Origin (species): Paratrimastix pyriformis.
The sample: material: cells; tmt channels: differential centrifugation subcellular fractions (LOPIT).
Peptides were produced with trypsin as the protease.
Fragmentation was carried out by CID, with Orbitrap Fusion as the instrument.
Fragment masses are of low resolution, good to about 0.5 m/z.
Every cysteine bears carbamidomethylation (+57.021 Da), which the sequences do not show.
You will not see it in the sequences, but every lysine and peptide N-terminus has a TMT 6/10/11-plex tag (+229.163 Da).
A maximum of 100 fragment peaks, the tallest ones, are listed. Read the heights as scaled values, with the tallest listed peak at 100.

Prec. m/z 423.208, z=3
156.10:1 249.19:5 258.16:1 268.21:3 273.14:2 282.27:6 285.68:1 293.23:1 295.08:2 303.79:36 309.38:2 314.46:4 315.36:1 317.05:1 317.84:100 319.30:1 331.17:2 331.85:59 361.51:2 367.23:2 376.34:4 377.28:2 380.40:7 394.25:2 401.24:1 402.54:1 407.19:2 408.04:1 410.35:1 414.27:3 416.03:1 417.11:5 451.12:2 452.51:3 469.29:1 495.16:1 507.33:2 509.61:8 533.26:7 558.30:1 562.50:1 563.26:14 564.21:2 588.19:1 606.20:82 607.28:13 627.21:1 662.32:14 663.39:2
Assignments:
y5	606.20
y5 2+	303.79
b2 +M(ox)W	563.26
b3 +V	662.32
b3 2+	331.85
b4 2+ +P	380.40
b2 13C	564.21
y5 13C	607.28
b3 13C	663.39
Rank 1: M(ox)WVPDTHH [99%]
Mods: oxidation on M1
Theoretical neutral mass: 1266.6018 Da
Matched intensity: 54%
Backbone bonds with an ion: 3 of 7
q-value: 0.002
From protein: Malic enzyme (PAPYR_8487, A0ABQ8UD51)
Protein's organism: Paratrimastix pyriformis
Measured neutral mass: 1266.602 Da